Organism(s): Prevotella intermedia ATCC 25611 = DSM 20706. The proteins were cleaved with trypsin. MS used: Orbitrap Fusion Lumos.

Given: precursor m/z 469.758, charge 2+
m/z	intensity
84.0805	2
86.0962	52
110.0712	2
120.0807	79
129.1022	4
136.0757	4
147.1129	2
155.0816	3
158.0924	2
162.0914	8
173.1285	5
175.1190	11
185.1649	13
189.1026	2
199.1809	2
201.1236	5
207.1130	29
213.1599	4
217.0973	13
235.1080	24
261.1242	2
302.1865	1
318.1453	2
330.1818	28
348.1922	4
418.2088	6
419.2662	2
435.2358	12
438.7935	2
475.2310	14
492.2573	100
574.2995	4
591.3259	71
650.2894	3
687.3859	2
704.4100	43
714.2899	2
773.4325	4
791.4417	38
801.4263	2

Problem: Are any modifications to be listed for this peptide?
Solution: No, none.

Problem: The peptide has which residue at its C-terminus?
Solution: It is arginine (R).

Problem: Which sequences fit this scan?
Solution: FSLVGPYR
Match probability: 99%

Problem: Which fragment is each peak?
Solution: y_1 at 175.1190 | y_3 at 435.2358 | y_4 at 492.2573 | y_5 at 591.3259 | y_6 at 704.4100 | y_7 at 791.4417 | b_2 at 235.1080 | b_3 at 348.1922 | y_1-NH3 at 158.0924 | y_3-NH3 at 418.2088 | y_4-NH3 at 475.2310 | y_5-NH3 at 574.2995 | y_6-NH3 at 687.3859 | y_7-H2O at 773.4325 | b_2-H2O at 217.0973 | b_3-H2O at 330.1818 | a_2 at 207.1130 | int. GP at 155.0816 | int. SL-CO at 173.1285 | int. LV-CO at 185.1649 | int. SL at 201.1236 | int. LV at 213.1599 | int. PY at 261.1242 | int. GPY at 318.1453 | immonium L/I at 86.0962 | immonium F at 120.0807 | immonium Y at 136.0757

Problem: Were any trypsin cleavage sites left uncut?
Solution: Zero missed sites.

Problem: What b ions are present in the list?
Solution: b2 and b3.